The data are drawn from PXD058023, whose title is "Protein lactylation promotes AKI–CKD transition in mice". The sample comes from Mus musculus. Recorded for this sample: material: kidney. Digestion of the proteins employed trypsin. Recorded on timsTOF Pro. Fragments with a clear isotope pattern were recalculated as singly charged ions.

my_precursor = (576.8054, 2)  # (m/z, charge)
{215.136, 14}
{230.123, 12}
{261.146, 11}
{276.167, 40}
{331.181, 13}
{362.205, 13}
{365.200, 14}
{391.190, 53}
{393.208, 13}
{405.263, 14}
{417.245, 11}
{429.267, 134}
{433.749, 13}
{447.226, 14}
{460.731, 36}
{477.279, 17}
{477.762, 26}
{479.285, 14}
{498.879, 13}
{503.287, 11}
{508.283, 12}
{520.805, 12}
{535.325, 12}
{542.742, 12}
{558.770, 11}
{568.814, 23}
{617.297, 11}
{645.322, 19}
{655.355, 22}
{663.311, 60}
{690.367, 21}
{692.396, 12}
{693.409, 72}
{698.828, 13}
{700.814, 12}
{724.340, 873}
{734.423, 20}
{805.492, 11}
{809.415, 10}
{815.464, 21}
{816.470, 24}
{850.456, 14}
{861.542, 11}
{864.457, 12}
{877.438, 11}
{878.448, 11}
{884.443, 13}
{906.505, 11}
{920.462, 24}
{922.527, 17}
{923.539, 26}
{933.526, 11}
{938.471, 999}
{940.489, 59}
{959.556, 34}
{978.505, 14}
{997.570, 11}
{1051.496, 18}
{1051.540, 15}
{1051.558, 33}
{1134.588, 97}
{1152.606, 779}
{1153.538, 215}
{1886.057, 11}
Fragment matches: 276.167 is y2 +TR; 391.190 is y3 +D; 724.340 is y5 +FW; 938.471 is y6 +K(hib); 1051.558 is y7 +L; 215.136 is b2 +TL; 429.267 is b3 +K(hib); 877.438 is b6 +FWD; 978.505 is b7 +T; 920.462 is y6-18; 460.731 is y6-18(2+); 1152.606 is precursor; 362.205 is internal-K(hib)F; 663.311 is internal-K(hib)FWD; 878.448 is b6 M+1
Proposed peptide: TLK(hib)FWDTR 90%
Formula: C54H81N13O15
Precursor error: -1.1 ppm
Bonds covered: 6 of 7
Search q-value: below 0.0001
Measured neutral mass: 1151.596 Da